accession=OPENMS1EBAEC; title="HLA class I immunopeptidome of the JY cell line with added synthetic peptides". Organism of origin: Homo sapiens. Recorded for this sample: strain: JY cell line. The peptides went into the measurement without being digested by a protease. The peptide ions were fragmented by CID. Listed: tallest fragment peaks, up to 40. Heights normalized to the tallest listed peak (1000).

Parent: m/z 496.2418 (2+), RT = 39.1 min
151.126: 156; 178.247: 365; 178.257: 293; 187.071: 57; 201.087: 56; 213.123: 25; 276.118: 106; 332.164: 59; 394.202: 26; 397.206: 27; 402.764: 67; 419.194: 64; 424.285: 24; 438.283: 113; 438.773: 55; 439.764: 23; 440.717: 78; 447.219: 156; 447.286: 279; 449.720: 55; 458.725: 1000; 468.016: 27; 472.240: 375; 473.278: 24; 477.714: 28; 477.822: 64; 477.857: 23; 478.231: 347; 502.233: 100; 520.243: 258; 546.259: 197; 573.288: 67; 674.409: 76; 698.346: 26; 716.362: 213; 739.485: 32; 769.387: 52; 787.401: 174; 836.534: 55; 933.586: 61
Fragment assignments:
y3: 276.118
y5: 472.240
y6: 573.288
b3: 332.164
b4: 419.194
b5: 520.243
b7: 716.362
b8: 787.401
y2-H2O: 187.071
b5-H2O: 502.233
b8-H2O: 769.387
internal-PVAE: 397.206
Possible peptides:
1) AM(+15.99)LSTPVAEG - very high
Elemental formula: C41H70N10O16S
Monoisotopic mass: 990.4692 Da
Precursor mass error: -0.2 ppm
Matched intensity: 29%
Backbone bonds with an ion: 5 of 9
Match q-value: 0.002
Protein: HLA class II histocompatibility antigen, DQ beta 1 chain (HLA-DQB1, P01920)
Location: 23-32
Measured neutral mass: 990.469 Da